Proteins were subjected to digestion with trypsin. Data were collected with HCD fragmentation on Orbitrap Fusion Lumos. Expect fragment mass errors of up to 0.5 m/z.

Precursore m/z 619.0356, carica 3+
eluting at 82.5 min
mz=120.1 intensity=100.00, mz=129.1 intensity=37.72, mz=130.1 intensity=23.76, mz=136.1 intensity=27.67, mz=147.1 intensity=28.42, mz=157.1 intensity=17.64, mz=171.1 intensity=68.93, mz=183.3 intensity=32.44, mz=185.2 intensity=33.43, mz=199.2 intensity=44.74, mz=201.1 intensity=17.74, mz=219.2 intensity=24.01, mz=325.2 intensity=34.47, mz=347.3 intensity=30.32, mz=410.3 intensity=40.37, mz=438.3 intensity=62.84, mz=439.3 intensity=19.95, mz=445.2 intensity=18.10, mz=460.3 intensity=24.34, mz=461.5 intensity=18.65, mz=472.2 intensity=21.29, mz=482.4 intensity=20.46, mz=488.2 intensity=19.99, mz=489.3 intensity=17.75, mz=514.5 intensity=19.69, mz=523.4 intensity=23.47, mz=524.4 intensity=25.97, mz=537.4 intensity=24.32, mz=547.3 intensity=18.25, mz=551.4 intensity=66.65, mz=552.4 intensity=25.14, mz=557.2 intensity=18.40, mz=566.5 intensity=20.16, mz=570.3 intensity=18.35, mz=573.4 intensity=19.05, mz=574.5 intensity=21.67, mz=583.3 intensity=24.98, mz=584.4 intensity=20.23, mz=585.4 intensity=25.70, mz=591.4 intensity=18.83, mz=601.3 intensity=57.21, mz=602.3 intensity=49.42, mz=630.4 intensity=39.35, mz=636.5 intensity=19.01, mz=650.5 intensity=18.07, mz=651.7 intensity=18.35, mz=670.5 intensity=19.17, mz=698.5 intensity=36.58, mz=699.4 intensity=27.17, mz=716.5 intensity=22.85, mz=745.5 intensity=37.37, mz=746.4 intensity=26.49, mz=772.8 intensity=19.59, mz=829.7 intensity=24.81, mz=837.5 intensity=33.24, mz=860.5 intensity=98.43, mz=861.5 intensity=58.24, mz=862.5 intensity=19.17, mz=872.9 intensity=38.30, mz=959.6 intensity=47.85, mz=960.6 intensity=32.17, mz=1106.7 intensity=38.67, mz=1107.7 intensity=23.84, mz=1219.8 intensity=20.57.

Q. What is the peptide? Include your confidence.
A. VVPLGGIIFVDDGLISLK, 99%

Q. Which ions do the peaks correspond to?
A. immonium F (120.1) | y1-H2O (129.1) | y1 (147.1) | a2 (171.1) | b2 (199.2) | y3 (347.3) | y4 (460.3) | b6 (523.4) | y5 (573.4) | y6 (630.4) | b7 (636.5) | b14++ (698.5) | y7 (745.5) | y8 (860.5) | y8 iso1 (861.5) | y9 (959.6) | y9 iso1 (960.6) | y10 (1106.7) | y10 iso1 (1107.7) | y11 (1219.8)

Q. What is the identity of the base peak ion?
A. Peak m/z 120.1 -> immonium F: the immonium ion of phenylalanine.